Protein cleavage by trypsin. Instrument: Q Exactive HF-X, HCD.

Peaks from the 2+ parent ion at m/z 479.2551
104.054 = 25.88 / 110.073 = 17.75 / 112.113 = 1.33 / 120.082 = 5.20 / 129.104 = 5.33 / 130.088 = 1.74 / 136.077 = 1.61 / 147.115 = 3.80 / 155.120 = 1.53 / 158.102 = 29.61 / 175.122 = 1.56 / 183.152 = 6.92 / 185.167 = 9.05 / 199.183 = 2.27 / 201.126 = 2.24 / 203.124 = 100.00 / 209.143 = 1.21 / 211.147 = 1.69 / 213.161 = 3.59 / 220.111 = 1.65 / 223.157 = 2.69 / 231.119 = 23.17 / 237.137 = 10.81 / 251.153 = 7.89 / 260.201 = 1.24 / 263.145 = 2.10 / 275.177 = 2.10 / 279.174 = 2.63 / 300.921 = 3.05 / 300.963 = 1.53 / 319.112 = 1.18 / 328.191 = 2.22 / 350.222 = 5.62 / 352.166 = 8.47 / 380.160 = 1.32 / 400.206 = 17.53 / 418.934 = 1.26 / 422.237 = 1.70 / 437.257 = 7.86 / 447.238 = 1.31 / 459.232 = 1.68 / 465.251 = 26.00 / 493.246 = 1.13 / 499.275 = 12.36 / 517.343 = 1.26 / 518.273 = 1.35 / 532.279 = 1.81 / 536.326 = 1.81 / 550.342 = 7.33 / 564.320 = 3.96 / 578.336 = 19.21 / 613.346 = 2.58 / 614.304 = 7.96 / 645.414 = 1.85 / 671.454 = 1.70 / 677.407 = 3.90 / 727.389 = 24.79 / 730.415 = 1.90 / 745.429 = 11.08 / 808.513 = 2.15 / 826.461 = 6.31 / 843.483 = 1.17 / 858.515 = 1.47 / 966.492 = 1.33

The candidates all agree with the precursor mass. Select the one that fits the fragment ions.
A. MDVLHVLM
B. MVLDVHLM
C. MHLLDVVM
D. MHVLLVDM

B: MVLDVHLM.

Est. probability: 0.99
Peak labels: 203.12 (a2); 465.25 (int(LDVH)); 104.05 (imm(M)); 727.39 (y6); 231.12 (b2); 110.07 (imm(H)); 400.21 (y3); 499.28 (y4); 237.14 (int(VH)); 185.17 (int(VL-CO)); 352.17 (int(DVH)); 614.30 (y5); 251.15 (int(HL)); 826.46 (y7); 350.22 (int(VHL)); 213.16 (int(VL)); 223.16 (int(HL-CO)); 328.19 (int(VLD)); 263.15 (y2); 459.23 (b4); 209.14 (int(VH-CO))